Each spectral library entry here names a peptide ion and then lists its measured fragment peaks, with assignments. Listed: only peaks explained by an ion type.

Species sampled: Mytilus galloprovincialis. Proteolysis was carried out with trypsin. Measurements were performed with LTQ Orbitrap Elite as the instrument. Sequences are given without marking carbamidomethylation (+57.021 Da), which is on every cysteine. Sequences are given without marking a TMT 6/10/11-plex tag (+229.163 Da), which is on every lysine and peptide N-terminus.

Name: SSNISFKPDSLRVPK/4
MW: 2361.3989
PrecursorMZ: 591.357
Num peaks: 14
120.081 20 F immonium
230.170 100 intact tag
317.203 6 b1
376.276 34 y1
464.813 6 y6^2+
473.329 73 y2
518.277 30 b3
572.398 16 y3
603.367 7 a4
631.361 10 b4
718.394 19 b5
865.460 14 b6
1123.661 6 y8-17
1140.693 15 y8
Conf.: almost certain, 99%

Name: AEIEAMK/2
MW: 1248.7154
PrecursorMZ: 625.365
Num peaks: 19
102.055 3 E immonium
230.170 100 intact tag
273.212 12 a1
301.208 11 b1
376.276 25 y1
402.255 14 a2
430.250 41 b2
507.316 17 y2
515.337 5 a3
543.334 17 b3
578.353 22 y3
644.384 13 a4
672.377 44 b4
707.395 25 y4
715.416 5 a5
743.416 23 b5
820.478 14 y5
874.462 12 b6
949.526 12 y6
Conf.: almost certain, 99%

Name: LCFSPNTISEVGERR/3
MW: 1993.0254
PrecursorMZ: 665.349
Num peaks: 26
120.081 24 F immonium
133.043 6 C(cam) immonium
175.119 37 y1
230.170 97 intact tag
313.152 7 int. PNT
315.261 9 a1
343.254 13 b1
500.259 8 y4-17
503.285 47 b2
517.285 8 y4
599.324 7 y5-17
616.354 8 y5
622.358 13 a3
650.353 45 b3
709.391 12 a4
719.374 16 b4-18
737.386 100 b4
815.400 40 y7-17
832.424 19 y7
920.492 6 a6
928.483 13 y8-17
948.486 26 b6
1021.533 10 a7
1049.525 15 b7
1240.624 17 y11-17
1257.647 6 y11
Conf.: almost certain, 99%

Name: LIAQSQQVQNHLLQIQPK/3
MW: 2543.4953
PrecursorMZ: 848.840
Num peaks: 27
101.071 13 Q immonium
110.071 48 H immonium
230.170 40 intact tag
242.151 7 int. LQ
251.151 6 int. HL
252.110 6 int. NH
315.261 9 a1
343.255 12 b1
355.235 7 int. LLQ
376.276 16 y1
456.338 22 b2
473.328 100 y2
527.377 19 b3
583.377 9 y3-18
584.363 14 y3-17
601.387 14 y3
655.433 43 b4
714.472 16 y4
724.452 11 b5-18
742.467 21 b5
825.504 5 y5-17
842.530 26 y5
870.523 41 b6
955.613 38 y6
998.580 68 b7
1068.694 17 y7
1097.653 45 b8
Conf.: almost certain, 99%